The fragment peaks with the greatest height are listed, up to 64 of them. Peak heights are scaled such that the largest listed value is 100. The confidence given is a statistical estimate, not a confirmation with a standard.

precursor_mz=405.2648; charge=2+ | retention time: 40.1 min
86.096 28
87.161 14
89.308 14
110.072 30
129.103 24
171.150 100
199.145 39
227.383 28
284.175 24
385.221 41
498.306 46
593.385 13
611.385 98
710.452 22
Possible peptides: {"VVIITHK": "99%"}
Modified residues: none | Monoisotopic mass: 808.5171 Da | Error: -2.5 ppm | Bonds covered: 5 of 6 | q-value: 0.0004 | Stretches of unproven order: H6-K7
Fragment annotation: immonium L/I at 86.096, immonium H at 110.072, y(1)-H2O at 129.103, a(2) at 171.150, b(2) at 199.145, y(2) at 284.175, y(3) at 385.221, y(4) at 498.306, y(5)-H2O at 593.385, y(5) at 611.385, y(6) at 710.452

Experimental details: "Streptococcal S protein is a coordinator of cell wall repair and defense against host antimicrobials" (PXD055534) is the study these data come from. The sample comes from Streptococcus pneumoniae D39. Experimental condition: strain: D39; material: cell lysate; medium: C+Y medium; time: exponential phase (OD600 0.2); extract: GFP-Trap pull-down. Digestion was done with trypsin. What were the spectra measured on? Orbitrap Exploris 480.